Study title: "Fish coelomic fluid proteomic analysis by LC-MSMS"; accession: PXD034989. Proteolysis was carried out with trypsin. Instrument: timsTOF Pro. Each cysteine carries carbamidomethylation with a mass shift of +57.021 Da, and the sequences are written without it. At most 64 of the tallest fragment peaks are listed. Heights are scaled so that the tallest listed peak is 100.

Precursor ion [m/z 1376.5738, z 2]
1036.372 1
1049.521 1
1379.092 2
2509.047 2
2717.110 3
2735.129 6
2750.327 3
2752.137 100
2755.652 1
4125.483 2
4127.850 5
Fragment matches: 1049.521 -> y9, 2509.047 -> y20, 1036.372 -> b8-H2O, 2752.137 -> p
Sequence: ENCM(ox)EINFNEQDYVNDTICSLK
Estimated confidence: tentative
Competing matches: none
Measured neutral mass: 2751.133 Da